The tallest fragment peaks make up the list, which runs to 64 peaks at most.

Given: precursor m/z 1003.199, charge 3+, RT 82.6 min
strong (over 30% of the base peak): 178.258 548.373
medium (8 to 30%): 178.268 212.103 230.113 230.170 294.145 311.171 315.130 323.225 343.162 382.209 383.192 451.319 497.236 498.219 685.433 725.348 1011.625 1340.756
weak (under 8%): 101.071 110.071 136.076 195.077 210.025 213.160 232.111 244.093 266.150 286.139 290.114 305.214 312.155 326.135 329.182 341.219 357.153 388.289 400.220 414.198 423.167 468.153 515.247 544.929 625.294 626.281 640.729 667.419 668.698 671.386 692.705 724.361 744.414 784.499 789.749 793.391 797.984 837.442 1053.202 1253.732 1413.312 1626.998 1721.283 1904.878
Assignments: 451.319 [y1]; 548.373 [y2]; 685.433 [y3]; 784.499 [y4]; 1011.625 [y7]; 1253.732 [y9]; 1340.756 [y10]; 744.414 [y11^2]; 230.113 [b2]; 329.182 [b3]; 400.220 [b4]; 515.247 [b5]; 667.419 [y3-18]; 212.103 [b2-18]; 311.171 [b3-18]; 312.155 [b3-17]; 382.209 [b4-18]; 383.192 [b4-17]; 497.236 [b5-18]; 498.219 [b5-17]; 625.294 [b6-18]; 626.281 [b6-17]; 724.361 [b7-18]; 725.348 [b7-17]; 837.442 [b8-18]; 101.071 [a1]; 213.160 [internal-VL]; 244.093 [internal-DQ]; 286.139 [internal-VAD]; 315.130 [internal-ADQ]; 341.219 [internal-QVL]; 343.162 [internal-DQV]; 357.153 [internal-NQGG]; 414.198 [internal-VADQ]; 423.167 [internal-YC(cam)V]; 468.153 [internal-GSYC(cam)]; 110.071 [imm(H)]; 136.076 [imm(Y)]; 305.214 [cleaved tag]
Shortlist: {"QTVADQVLVGSYC(cam)VFSNQGGLVHPK(tmtpro)": "confident"}
Modified residues: carbamidomethylation on C13 and a TMTpro tag on K25 | Monoisotopic mass: 3006.5558 Da | Intensity explained: 70% | Bonds covered: 12 of 24 | Source protein: Eukaryotic translation initiation factor 6 (Eif6, O55135) | Residues: 140-164

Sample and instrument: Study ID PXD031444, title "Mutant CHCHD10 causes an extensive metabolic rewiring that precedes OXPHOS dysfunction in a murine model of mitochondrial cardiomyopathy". This sample is of Mus musculus origin. Conditions of this sample: material: heart. Protein cleavage by trypsin. Instrument used: Orbitrap Fusion Lumos. Fragmentation used: HCD.